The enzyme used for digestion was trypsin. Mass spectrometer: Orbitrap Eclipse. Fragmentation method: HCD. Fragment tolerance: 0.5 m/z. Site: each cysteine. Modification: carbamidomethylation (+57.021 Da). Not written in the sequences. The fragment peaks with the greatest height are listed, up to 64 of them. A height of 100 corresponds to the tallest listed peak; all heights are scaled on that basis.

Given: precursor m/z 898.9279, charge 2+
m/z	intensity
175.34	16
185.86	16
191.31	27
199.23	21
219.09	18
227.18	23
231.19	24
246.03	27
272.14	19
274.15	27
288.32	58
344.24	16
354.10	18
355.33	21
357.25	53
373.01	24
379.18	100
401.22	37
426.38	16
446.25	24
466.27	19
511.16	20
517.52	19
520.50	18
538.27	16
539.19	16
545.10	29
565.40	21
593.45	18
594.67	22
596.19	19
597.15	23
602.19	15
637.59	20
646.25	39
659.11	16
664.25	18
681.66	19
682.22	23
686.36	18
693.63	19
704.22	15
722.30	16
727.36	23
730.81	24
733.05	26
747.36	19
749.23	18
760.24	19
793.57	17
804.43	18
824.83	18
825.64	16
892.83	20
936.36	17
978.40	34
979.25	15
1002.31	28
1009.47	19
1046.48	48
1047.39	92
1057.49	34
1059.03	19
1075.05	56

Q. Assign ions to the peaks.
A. 288.32: y2 +IR; 446.25: y4 +AS; 545.10: y5 +V; 747.36: y7 +SD; 804.43: y8 +G; 978.40: y10 +SS; 538.27: y11++ +P; 219.09: b2 +AF; 379.18: b3 +C; 722.30: b6 +LTE; 704.22: b6-H2O; 979.25: y10 isotope

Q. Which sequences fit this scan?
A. AFCLTEPSSGSDVASIR
P(correct): 99%